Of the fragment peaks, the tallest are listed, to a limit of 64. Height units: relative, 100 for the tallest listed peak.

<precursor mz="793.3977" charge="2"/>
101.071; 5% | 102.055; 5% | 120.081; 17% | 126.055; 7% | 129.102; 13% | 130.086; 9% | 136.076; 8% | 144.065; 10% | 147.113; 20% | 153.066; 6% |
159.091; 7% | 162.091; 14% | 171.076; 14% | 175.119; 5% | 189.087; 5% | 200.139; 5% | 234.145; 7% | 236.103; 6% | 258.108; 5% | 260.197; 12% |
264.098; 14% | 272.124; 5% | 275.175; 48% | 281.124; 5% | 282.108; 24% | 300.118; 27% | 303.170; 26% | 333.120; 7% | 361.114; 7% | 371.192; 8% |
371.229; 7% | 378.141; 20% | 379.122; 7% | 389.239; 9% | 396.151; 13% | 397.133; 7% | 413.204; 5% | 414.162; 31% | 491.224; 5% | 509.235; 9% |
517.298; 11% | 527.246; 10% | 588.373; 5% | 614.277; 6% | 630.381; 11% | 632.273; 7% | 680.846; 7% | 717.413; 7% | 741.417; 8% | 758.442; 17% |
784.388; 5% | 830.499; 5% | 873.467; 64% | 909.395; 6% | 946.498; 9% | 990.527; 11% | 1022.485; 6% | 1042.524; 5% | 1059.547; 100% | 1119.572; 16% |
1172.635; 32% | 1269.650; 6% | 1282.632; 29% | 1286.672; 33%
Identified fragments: 1059.547: y8; 873.467: y7; 1286.672: y10; 1172.635: y9; 414.162: b3; 300.118: b2; 282.108: b2-H2O; 147.113: y1; 758.442: y6; 396.151: b3-H2O; 129.102: y1-H2O; 260.197: y2; 630.381: y5; 517.298: y4; 527.246: b4; 144.065: a1; 389.239: y3; 509.235: b4-H2O; 130.086: y1-NH3; 741.417: y6-NH3; 371.192: int(LQE); 397.133: b3-NH3; 159.091: W immonium; 371.229: y3-H2O; 1269.650: y10-NH3; 102.055: E immonium; 272.124: a2; 258.108: int(QE); 784.388: precursor-H2O^2; 1042.524: y8-NH3; 101.071: Q immonium
Best candidate: [+42.0106]-EQNLWDQLQELK (70%)
Measured neutral mass: 1584.781 Da

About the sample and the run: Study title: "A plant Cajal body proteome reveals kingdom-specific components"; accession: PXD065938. The sample was sourced from Nicotiana benthamiana. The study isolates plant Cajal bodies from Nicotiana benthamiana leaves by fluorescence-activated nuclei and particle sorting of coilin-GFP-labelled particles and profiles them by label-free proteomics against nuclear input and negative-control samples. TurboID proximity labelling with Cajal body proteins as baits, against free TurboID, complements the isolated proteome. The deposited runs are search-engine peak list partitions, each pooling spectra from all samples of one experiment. The proteins underwent trypsin digestion. Fragment m/z values are singly charged equivalents where a charge could be assigned, and as recorded otherwise.